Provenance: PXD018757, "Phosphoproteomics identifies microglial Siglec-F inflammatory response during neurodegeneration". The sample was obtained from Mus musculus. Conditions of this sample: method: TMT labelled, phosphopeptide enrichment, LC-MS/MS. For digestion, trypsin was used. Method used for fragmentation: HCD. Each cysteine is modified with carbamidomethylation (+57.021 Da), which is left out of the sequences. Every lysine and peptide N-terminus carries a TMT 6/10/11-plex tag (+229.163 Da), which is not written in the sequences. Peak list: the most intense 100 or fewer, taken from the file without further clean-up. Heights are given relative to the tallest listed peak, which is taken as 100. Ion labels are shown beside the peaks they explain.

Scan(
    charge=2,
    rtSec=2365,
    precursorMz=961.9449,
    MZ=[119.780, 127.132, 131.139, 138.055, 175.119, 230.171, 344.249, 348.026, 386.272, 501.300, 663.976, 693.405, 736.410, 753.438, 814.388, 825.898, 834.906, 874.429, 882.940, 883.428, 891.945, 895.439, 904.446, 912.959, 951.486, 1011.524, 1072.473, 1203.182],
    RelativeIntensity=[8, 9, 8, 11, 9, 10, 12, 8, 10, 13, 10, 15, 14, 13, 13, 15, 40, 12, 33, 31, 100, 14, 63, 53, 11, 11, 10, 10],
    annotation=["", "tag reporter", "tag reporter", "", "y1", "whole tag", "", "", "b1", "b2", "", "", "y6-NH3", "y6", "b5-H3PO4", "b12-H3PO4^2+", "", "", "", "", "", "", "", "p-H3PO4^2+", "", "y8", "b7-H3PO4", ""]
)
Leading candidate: RDES(ph)DEEPPRVER - 90%
Elemental formula: C72[13C]4H125N23[15N]O32P
Monoisotopic mass: 1921.8734 Da
Mass error: +1.0 ppm
Share of listed intensity explained: 33%
Bonds covered: 5 of 12
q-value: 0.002
Precursor neutral mass: 1921.875 Da
Order taken from the database: E3-D5, P8-E12